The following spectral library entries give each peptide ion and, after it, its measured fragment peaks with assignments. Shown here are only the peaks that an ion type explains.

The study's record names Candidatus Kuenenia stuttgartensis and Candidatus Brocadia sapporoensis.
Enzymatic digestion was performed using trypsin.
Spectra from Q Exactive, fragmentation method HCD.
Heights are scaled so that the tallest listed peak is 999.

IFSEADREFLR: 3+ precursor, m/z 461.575
(102.056, 75) E immonium|(112.088, 57) R-NH3 immonium|(120.081, 999) F immonium|(158.093, 83) y1-NH3|(175.120, 411) y1|(189.088, 118) SE-CO internal|
(217.082, 103) SE internal|(233.166, 281) a2|(261.160, 69) b2|(288.204, 46) y2|(360.713, 230) y5²⁺|(435.274, 58) y3|
(453.745, 158) y7²⁺|(561.783, 559) y9²⁺|(564.316, 66) y4|(626.314, 78) y10-H2O²⁺|(635.318, 412) y10²⁺|(818.425, 50) y6-NH3|
(889.456, 88) y7-NH3
Conf.: confident, 99%

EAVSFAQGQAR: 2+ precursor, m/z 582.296
(84.045, 176) E-H2O immonium|(101.072, 145) Q immonium|(102.056, 202) a1|(120.081, 806) F immonium|(159.113, 102) VS-CO internal|(169.098, 140) VS-H2O internal|
(173.093, 539) a2|(175.120, 430) y1|(183.077, 276) b2-H2O|(187.109, 157) VS internal|(201.088, 999) b2|(207.114, 267) SF-CO internal|
(235.107, 155) SF internal|(246.156, 111) y2|(282.146, 127) b3-H2O|(369.180, 155) b4-H2O|(431.237, 369) y4|(559.297, 416) y5|
(630.334, 756) y6|(777.403, 381) y7|(864.435, 811) y8|(963.500, 138) y9
Conf.: confident, 99%

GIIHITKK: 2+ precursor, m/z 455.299
(84.082, 493) K-NH3 immonium|(86.097, 999) L/I immonium|(101.108, 38) K immonium|(110.072, 385) H immonium|(129.103, 700) y1-H2O|(130.087, 276) y1-NH3|
(143.118, 767) a2|(147.113, 321) y1|(171.113, 204) b2|(223.156, 184) IH-CO internal|(230.151, 124) TK internal|(251.151, 438) IH internal|
(275.209, 83) y2|(304.699, 81) y5-H2O²⁺|(313.704, 233) y5²⁺|(352.199, 66) HIT internal|(361.242, 37) y6-H2O²⁺|(364.236, 134) IIH internal|
(370.247, 116) y6²⁺|(376.258, 191) y3|(393.262, 65) a4|(421.257, 195) b4|(465.284, 42) IHIT internal|(480.294, 61) HITK internal|
(489.341, 176) y4|(506.348, 56) a5|(534.342, 84) b5|(608.390, 43) y5-H2O|(626.401, 201) y5|(739.486, 90) y6
Conf.: confident, 99%

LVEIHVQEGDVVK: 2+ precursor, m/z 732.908
(101.072, 99) Q immonium|(102.056, 100) E immonium|(110.072, 502) H immonium|(129.103, 999) y1-H2O|(130.087, 427) y1-NH3|(147.113, 534) y1|
(185.166, 505) a2|(213.161, 407) b2|(246.182, 130) y2|(342.205, 249) b3|(505.764, 113) y9²⁺|(592.349, 132) b5|
(691.411, 79) b6|(774.396, 78) y7|(873.479, 133) y8|(1010.527, 152) y9|(1120.570, 113) b10
Conf.: confident, 99%